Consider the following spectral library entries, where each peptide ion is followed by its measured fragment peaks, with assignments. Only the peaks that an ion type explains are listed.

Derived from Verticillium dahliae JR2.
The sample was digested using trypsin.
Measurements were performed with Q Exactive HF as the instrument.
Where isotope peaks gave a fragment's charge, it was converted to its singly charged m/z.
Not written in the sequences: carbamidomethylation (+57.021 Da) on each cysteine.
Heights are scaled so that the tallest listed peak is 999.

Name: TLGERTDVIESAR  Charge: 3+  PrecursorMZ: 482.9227
112.087=11 "R-NH3 immonium", 143.118=74 "internal-LG-CO", 158.093=58 "y1-NH3", 159.076=23 "internal-SA", 171.113=13 "internal-LG", 175.119=139 "y1",
187.071=20 "internal-GE", 187.144=999 "a2", 215.140=95 "b2", 229.131=16 "y2-NH3", 246.155=16 "y2", 316.159=18 "y3-NH3",
333.189=103 "y3", 444.218=15 "y4-H2O", 462.230=138 "y4", 575.313=58 "y5", 673.354=23 "y12++", 674.380=45 "y6",
771.394=15 "y7-H2O", 773.379=74 "b7", 872.445=26 "b8", 1232.620=450 "y11"
How sure: 0.99

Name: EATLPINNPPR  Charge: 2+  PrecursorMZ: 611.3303
158.092=23 "y1-NH3", 173.092=107 "a2", 175.119=205 "y1", 183.076=124 "b2-H2O", 201.087=111 "b2", 284.124=259 "b3-H2O",
302.133=121 "b3", 369.223=123 "y3", 404.228=69 "y7++", 483.267=29 "y4", 597.308=70 "y5", 807.448=999 "y7"
How sure: 0.99